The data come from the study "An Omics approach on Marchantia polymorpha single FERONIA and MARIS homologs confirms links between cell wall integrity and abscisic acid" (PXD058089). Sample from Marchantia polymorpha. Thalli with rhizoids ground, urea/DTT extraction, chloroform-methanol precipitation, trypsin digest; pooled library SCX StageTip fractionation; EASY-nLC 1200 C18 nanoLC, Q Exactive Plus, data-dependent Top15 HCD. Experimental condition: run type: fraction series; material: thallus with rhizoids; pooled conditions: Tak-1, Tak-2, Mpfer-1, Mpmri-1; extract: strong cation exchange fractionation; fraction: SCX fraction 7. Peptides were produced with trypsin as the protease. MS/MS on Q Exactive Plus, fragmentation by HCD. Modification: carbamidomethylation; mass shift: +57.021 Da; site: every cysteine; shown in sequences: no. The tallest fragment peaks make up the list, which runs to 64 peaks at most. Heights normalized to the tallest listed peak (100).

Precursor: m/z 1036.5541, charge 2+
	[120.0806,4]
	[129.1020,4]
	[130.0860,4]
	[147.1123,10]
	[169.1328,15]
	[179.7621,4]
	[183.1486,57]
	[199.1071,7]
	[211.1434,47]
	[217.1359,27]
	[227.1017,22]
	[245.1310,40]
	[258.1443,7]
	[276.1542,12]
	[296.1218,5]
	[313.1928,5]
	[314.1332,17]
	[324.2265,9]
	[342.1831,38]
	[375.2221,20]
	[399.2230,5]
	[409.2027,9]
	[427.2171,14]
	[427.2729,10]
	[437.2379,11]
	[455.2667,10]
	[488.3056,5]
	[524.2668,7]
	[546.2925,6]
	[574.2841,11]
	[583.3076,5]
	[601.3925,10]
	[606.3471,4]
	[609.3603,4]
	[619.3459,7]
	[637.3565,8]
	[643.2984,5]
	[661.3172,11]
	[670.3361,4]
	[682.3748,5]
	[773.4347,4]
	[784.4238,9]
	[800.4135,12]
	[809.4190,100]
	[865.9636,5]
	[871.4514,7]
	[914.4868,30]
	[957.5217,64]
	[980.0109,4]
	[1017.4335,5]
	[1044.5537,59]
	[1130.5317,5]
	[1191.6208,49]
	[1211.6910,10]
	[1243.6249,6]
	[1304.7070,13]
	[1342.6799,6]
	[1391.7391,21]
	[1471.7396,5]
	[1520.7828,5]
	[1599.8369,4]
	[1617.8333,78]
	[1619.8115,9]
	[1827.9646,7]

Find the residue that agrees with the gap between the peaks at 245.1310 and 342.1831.
It works out to 97.0521, which fits proline (P) (residue mass 97.0528).

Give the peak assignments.
147.1123: y1 +K
276.1542: y2 +E
375.2221: y3 +V
488.3056: y4 +I
601.3925: y5 +L
773.4347: y7 +GD
957.5217: y9 +PS
1044.5537: y10 +S
1191.6208: y11 +F
1304.7070: y12 +L
1391.7391: y13 +S
1520.7828: y14 +E
1617.8333: y15 +P
809.4190: y15++
865.9636: y16++ +L
1827.9646: y17 +P
914.4868: y17++
980.0109: y18++ +M
245.1310: b2 +LM
342.1831: b3 +P
455.2667: b4 +L
129.1020: y1-H2O
130.0860: y1-NH3
258.1443: y2-H2O
800.4135: y15-H2O++
217.1359: a2
427.2729: a4
183.1486: internal PL-CO
199.1071: internal PE-CO
211.1434: internal PL
227.1017: internal PE
296.1218: internal PES-H2O
314.1332: internal PES
399.2230: internal GDLI
427.2171: internal LPES
437.2379: internal PLPE
524.2668: internal PLPES
574.2841: internal PESLF
583.3076: internal PSGDLI
637.3565: internal PLPESL
661.3172: internal PESLFS
120.0806: immonium F

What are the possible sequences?
LMPLPESLFSPSGDLIVEK
Assignment confidence: high, 99%
Other possibilities: -